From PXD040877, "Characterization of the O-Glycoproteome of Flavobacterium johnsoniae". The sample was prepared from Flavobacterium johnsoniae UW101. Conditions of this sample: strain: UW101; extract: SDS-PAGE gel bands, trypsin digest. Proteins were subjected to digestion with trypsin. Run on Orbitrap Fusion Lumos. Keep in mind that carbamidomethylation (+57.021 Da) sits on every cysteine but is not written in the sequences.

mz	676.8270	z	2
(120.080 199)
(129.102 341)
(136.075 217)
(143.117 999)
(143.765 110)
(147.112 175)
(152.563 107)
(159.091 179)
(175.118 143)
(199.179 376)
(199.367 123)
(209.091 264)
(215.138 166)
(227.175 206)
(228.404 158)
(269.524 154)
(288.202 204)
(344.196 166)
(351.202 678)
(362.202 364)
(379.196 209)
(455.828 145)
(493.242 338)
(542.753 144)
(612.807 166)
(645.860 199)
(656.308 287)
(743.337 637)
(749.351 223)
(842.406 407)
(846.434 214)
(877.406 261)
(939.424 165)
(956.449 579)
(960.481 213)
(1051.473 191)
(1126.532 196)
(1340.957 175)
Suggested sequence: EPGINVSYMNTK (confidence 99%)
PTMs: none
Theoretical neutral mass: 1351.6442 Da
Error: -3.5 ppm
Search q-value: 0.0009
Order not fixed by the main ion series: E1-I4, N10-T11
Assigned peaks:
* 743.34 = y6
* 956.45 = y8
* 842.41 = y7
* 362.20 = y3
* 129.10 = y1-H2O
* 493.24 = y4
* 656.31 = y5
* 209.09 = b2-H2O
* 136.08 = immonium Y
* 379.20 = b4-H2O
* 147.11 = y1
* 939.42 = y8-NH3